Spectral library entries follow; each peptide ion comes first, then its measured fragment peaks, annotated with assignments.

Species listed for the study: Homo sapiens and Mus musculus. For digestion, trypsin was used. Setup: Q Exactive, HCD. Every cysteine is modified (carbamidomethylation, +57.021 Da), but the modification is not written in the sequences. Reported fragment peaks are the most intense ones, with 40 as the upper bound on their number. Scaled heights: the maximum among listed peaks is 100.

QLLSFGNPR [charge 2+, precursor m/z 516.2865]
[72.082]=14.7 [84.045]=10.1[imm Q-NH3] [84.081]=10.1 [86.097]=100.0[imm L/I] [101.071]=11.4[a1] [102.055]=6.2 [110.071]=7.5 [120.081]=19.1[imm F]
[129.066]=2.8 [129.102]=12.3 [130.086]=3.3 [136.076]=21.6 [147.113]=3.9 [159.091]=3.4 [175.119]=9.7[y1] [181.097]=3.4
[183.112]=3.1[LS-H2O internal] [196.144]=23.5 [197.128]=18.2 [199.181]=3.9 [201.122]=10.1[LS internal] [207.113]=6.6 [214.155]=36.3[a2] [224.139]=22.6[b2-H2O]
[225.123]=3.6[b2-NH3] [242.150]=14.2[b2] [255.146]=10.1[y2-NH3] [272.172]=16.2[y2] [337.223]=2.5[b3-H2O] [338.208]=3.4[b3-NH3] [407.229]=3.3 [443.236]=26.7[y4]
[507.281]=40.5[prec-H2O²⁺] [590.305]=23.0[y5] [660.338]=2.6 [677.337]=54.7[y6] [730.380]=3.7 [731.384]=7.2 [790.422]=52.8[y7] [903.504]=2.8[y8]
Estimated confidence: firm, 99%

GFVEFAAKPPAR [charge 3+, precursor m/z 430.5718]
[98.984]=8.5 [102.055]=7.8[imm E] [120.081]=100.0[imm F] [129.102]=39.4 [136.075]=15.1 [143.118]=11.7 [147.113]=10.7 [171.076]=10.7
[171.112]=5.0 [173.128]=4.3 [175.119]=23.3[y1] [177.102]=72.0[a2] [187.144]=4.0 [189.087]=7.6 [200.139]=12.6[AK internal] [201.123]=27.7[VE-CO internal]
[205.097]=14.2[b2] [216.123]=8.4 [219.150]=8.3 [229.118]=25.6[VE internal] [233.165]=20.4 [249.122]=7.7[EF-CO internal] [277.116]=3.6[EF internal] [288.203]=9.4
[360.028]=17.3 [361.025]=8.5 [401.287]=9.7 [440.262]=52.9[y4] [485.313]=21.7 [493.773]=16.1[y9²⁺] [514.369]=11.2 [543.308]=19.8[y10²⁺]
[568.352]=10.1[y5] [600.335]=12.4 [630.378]=3.7 [639.392]=18.0[y6] [643.408]=12.8 [710.427]=13.7[y7] [747.394]=11.9 [857.498]=9.6[y8]
Estimated confidence: firm, 99%